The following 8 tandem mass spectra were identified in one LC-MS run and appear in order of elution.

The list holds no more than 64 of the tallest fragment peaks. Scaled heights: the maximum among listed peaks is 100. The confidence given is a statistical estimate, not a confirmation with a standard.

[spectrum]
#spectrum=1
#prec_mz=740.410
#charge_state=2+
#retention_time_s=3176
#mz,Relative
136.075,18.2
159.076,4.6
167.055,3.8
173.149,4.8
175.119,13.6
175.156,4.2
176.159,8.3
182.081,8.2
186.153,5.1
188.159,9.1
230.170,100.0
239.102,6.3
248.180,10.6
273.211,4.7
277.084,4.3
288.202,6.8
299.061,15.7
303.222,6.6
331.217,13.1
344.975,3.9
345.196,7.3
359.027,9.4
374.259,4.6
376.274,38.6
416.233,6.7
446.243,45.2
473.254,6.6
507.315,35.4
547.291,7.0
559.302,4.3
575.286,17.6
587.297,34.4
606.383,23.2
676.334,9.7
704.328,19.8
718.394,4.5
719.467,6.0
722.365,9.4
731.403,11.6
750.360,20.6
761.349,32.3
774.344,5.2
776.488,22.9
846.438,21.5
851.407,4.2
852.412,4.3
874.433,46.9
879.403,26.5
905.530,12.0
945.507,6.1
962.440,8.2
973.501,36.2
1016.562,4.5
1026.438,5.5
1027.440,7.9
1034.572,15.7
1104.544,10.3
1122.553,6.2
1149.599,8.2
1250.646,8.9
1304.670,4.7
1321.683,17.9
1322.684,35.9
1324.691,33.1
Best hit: (+229.16)-TDEEGLVMK(+229.16) 99%
Matched peaks:
230.170 → whole tag
303.222 → a1
331.217 → b1
376.274 → y1
446.243 → b2
507.315 → y2
547.291 → a3
575.286 → b3
606.383 → y3
676.334 → a4
704.328 → b4
719.467 → y4
731.403 → precursor-H2O++
761.349 → b5
776.488 → y5
846.438 → a6
874.433 → b6
905.530 → y6
945.507 → a7
973.501 → b7
1016.562 → y7-H2O
1034.572 → y7
1104.544 → b8
1149.599 → y8

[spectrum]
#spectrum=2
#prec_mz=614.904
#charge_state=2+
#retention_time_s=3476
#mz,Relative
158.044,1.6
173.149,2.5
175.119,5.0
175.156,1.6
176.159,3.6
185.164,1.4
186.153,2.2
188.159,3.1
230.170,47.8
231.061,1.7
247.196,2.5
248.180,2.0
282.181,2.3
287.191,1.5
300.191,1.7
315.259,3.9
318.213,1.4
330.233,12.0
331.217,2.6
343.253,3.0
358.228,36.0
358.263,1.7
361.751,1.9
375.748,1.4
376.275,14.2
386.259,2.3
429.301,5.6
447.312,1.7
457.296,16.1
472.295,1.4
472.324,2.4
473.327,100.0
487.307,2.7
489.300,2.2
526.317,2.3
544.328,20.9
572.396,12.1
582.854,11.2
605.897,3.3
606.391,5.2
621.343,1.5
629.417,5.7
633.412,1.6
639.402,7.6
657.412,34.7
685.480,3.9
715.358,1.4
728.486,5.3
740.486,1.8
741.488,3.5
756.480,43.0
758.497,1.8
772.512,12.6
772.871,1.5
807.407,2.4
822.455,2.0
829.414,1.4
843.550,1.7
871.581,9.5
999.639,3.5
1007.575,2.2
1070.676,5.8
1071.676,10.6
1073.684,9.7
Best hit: (+229.16)-QVSLVPK(+229.16) 99%
Matched peaks:
230.170 → whole tag
282.181 → internal-VSL-H2O
300.191 → internal-VSL
330.233 → a1
358.228 → b1
358.263 → y1-H2O
376.275 → y1
429.301 → a2
457.296 → b2
473.327 → y2
526.317 → b3-H2O
544.328 → b3
572.396 → y3
605.897 → precursor-H2O++
606.391 → precursor-NH3++
629.417 → a4
639.402 → b4-H2O
657.412 → b4
685.480 → y4
728.486 → a5
756.480 → b5
772.512 → y5
871.581 → y6

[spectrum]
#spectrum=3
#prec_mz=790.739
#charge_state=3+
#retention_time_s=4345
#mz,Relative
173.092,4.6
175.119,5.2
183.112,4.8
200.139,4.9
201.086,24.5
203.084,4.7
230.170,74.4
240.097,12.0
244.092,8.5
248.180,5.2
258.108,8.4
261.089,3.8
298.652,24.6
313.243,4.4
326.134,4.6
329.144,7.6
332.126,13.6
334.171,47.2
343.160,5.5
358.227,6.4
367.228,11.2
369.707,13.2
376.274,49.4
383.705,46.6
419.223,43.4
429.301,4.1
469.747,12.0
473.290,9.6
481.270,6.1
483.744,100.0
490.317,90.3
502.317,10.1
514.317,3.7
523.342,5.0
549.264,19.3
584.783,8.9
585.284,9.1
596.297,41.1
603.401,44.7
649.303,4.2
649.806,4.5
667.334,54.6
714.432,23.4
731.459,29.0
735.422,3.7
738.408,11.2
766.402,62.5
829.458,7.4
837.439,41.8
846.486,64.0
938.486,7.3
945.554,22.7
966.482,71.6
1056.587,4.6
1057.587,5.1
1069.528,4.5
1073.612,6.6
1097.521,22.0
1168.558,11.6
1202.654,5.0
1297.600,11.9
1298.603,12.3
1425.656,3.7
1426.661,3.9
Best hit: (+229.16)-HNDAVAEMAEQVDQLNK(+229.16) 99%
Matched peaks:
173.092 → internal-AE-CO
201.086 → internal-AE
203.084 → internal-MA
230.170 → whole tag
240.097 → internal-EQ-H2O
244.092 → internal-DQ
258.108 → internal-EQ
261.089 → internal-EM
298.652 → b3++
329.144 → internal-AEQ
332.126 → internal-AEM
334.171 → b4++
343.160 → internal-QVD
367.228 → b1
376.274 → y1
383.705 → b5++
419.223 → b6++
481.270 → b2
483.744 → b7++
490.317 → y2
549.264 → b8++
584.783 → b9++
585.284 → b9++ M+1
596.297 → b3
603.401 → y3
649.303 → b10++
649.806 → b10++ M+1
667.334 → b4
714.432 → y4-NH3
731.459 → y4
738.408 → a5
766.402 → b5
829.458 → y5-NH3
837.439 → b6
846.486 → y5
938.486 → a7
945.554 → y6
966.482 → b7
1056.587 → y7-NH3
1057.587 → y7-NH3 M+1
1069.528 → a8
1073.612 → y7
1097.521 → b8
1168.558 → b9
1202.654 → y8
1297.600 → b10
1298.603 → b10 M+1
1425.656 → b11
1426.661 → b11 M+1

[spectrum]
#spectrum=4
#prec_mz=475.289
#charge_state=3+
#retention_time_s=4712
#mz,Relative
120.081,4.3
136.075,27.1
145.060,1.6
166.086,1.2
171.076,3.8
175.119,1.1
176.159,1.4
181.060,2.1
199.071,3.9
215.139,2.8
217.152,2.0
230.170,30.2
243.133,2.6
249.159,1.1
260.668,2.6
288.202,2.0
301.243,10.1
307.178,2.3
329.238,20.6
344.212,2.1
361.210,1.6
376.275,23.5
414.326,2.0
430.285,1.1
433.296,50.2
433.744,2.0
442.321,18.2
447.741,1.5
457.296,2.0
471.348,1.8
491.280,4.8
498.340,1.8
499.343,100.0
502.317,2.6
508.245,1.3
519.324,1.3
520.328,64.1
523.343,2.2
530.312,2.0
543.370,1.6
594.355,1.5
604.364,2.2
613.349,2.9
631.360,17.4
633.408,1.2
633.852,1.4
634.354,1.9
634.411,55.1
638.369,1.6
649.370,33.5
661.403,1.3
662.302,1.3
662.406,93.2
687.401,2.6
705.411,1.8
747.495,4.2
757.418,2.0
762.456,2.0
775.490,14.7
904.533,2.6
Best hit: (+229.16)-VLGYIESGK(+229.16) 99%
Matched peaks:
136.075 → imm. Y
145.060 → internal-SG
215.139 → internal-IE-CO
217.152 → y2++
230.170 → whole tag
243.133 → internal-IE
260.668 → y3++
301.243 → a1
329.238 → b1
376.275 → y1
414.326 → a2
433.296 → y2
442.321 → b2
471.348 → a3
499.343 → b3
502.317 → y3-H2O
520.328 → y3
631.360 → y4-H2O
634.411 → a4
649.370 → y4
662.406 → b4
747.495 → a5
762.456 → y5
775.490 → b5
904.533 → b6

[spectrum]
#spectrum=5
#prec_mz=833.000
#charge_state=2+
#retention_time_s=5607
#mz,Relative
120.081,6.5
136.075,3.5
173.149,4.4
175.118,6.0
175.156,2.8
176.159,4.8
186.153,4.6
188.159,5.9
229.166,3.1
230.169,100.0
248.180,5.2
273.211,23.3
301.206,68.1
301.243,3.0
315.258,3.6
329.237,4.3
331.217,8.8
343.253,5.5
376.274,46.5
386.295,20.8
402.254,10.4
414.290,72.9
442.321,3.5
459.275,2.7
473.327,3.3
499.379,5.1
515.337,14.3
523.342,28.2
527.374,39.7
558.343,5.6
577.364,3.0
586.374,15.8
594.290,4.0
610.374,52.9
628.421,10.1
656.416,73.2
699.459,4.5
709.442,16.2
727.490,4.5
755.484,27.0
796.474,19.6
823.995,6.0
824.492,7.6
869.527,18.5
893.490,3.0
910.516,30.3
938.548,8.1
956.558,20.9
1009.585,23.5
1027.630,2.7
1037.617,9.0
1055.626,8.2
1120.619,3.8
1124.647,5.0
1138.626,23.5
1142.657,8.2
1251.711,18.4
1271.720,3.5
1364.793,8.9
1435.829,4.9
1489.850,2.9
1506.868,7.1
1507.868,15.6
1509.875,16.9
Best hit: (+229.16)-AIIEVNSVSFK(+229.16) 99%
Matched peaks:
120.081 → imm. F
230.169 → whole tag
273.211 → a1
301.206 → b1
376.274 → y1
386.295 → a2
414.290 → b2
499.379 → a3
523.342 → y2
527.374 → b3
610.374 → y3
628.421 → a4
656.416 → b4
709.442 → y4
727.490 → a5
755.484 → b5
796.474 → y5
823.995 → precursor-H2O++
824.492 → precursor-NH3++
869.527 → b6
893.490 → y6-NH3
910.516 → y6
938.548 → b7-H2O
956.558 → b7
1009.585 → y7
1027.630 → a8
1037.617 → b8-H2O
1055.626 → b8
1120.619 → y8-H2O
1124.647 → b9-H2O
1138.626 → y8
1142.657 → b9
1251.711 → y9
1271.720 → b10-H2O
1364.793 → y10

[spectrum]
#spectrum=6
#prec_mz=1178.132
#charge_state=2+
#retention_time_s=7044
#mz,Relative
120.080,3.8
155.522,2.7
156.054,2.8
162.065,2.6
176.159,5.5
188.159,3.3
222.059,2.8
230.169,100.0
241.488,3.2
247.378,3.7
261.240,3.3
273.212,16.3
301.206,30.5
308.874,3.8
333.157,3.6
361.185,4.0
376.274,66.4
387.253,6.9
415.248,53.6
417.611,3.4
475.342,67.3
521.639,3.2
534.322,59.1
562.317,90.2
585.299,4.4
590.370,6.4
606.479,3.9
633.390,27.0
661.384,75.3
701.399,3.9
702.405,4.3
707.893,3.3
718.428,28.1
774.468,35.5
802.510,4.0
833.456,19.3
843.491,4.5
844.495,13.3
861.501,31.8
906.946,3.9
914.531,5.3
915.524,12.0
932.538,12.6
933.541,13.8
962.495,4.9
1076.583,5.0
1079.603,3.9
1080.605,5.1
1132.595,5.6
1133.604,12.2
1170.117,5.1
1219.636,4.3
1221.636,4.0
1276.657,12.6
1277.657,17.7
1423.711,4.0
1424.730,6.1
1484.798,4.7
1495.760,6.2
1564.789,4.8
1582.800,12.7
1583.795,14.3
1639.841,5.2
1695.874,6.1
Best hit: (+229.16)-ANFVISAFGSGLEDQDVK(+229.16) 99%
Matched peaks:
120.080 → imm. F
230.169 → whole tag
273.212 → a1
301.206 → b1
361.185 → internal-NFV
376.274 → y1
387.253 → a2
415.248 → b2
475.342 → y2
534.322 → a3
562.317 → b3
590.370 → y3
633.390 → a4
661.384 → b4
701.399 → y4-NH3
718.428 → y4
774.468 → b5
833.456 → y5
843.491 → b6-H2O
861.501 → b6
914.531 → b7-H2O
932.538 → b7
933.541 → b7 M+1
962.495 → y6
1079.603 → b8
1080.605 → b8 M+1
1132.595 → y8
1219.636 → y9
1276.657 → y10
1277.657 → y10 M+1
1423.711 → y11

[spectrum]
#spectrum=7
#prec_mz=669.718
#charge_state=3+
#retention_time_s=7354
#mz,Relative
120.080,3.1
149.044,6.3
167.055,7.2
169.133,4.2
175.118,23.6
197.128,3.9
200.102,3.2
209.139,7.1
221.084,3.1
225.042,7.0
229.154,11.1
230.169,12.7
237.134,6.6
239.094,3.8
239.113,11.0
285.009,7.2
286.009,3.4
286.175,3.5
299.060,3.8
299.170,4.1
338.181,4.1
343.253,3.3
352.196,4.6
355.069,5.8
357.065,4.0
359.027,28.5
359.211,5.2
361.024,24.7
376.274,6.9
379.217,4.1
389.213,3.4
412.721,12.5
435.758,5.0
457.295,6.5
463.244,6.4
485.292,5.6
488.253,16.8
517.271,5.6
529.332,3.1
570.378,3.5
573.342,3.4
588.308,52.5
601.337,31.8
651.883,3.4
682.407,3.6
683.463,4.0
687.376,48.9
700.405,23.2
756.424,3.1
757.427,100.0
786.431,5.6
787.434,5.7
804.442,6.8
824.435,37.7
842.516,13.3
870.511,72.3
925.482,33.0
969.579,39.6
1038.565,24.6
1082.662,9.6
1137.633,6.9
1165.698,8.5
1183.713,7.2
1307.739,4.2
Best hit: (+229.16)-EELVGLVLTHVAQVDR 99%
Matched peaks:
175.118 → y1
200.102 → internal-AQ
209.139 → internal-HV-CO
230.169 → whole tag
237.134 → internal-HV
239.113 → internal-TH
299.170 → internal-VAQ
338.181 → internal-THV
352.196 → internal-LTH
359.211 → b1
389.213 → y3
412.721 → y7++
463.244 → y8++
488.253 → b2
517.271 → y4
573.342 → a3
588.308 → y5
601.337 → b3
651.883 → b10-H2O++
687.376 → y6
700.405 → b4
757.427 → b5
824.435 → y7
842.516 → a6
870.511 → b6
925.482 → y8
969.579 → b7
1038.565 → y9
1082.662 → b8
1137.633 → y10
1165.698 → b9-H2O
1183.713 → b9
1307.739 → y12

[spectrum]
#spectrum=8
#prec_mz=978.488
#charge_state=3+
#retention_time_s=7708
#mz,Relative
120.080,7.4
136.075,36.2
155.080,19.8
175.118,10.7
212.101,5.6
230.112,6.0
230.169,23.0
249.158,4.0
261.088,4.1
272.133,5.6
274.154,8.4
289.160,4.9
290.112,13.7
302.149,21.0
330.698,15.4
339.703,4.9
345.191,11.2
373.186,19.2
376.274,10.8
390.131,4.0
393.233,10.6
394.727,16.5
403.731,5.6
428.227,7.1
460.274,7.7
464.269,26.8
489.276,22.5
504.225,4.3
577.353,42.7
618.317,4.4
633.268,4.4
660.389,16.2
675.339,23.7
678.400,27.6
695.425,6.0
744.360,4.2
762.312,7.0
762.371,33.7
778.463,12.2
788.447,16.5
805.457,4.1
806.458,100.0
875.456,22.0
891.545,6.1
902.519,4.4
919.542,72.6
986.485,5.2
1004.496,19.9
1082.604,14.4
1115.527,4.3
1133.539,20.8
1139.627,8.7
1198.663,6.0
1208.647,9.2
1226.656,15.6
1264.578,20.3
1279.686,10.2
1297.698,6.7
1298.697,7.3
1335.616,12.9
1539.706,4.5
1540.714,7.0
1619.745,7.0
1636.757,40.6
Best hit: (+229.16)-YALTQLYGSAPGFAMEELSGESLNR 99%
Matched peaks:
120.080 → imm. F
136.075 → imm. Y
155.080 → internal-PG
175.118 → y1
212.101 → internal-TQ-H2O
230.112 → internal-TQ
230.169 → whole tag
261.088 → internal-ME
272.133 → y2-NH3
289.160 → y2
302.149 → internal-PGF
373.186 → internal-APGF
390.131 → internal-MEE
393.233 → b1
464.269 → b2
489.276 → y4
504.225 → internal-PGFAM
577.353 → b3
618.317 → y5
633.268 → internal-PGFAME
660.389 → b4-H2O
675.339 → y6
678.400 → b4
744.360 → y7-H2O
762.371 → y7
778.463 → a5
788.447 → b5-H2O
806.458 → b5
875.456 → y8
891.545 → a6
902.519 → b6-NH3
919.542 → b6
986.485 → y9-H2O
1004.496 → y9
1082.604 → b7
1115.527 → y10-H2O
1133.539 → y10
1139.627 → b8
1198.663 → a9
1208.647 → b9-H2O
1226.656 → b9
1264.578 → y11
1279.686 → b10-H2O
1297.698 → b10
1298.697 → b10 M+1
1335.616 → y12
1539.706 → y14
1540.714 → y14 M+1
1619.745 → y15-NH3
1636.757 → y15

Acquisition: The specimen is from Drosophila melanogaster. Recorded for this sample: run type: fraction series; strain: w1118; material: thorax (skeletal muscle), male; mixed conditions: age 1 week and 8 weeks; fraction: 4. Enzymatic digestion was performed using trypsin. Spectra were recorded on Orbitrap Fusion using HCD fragmentation.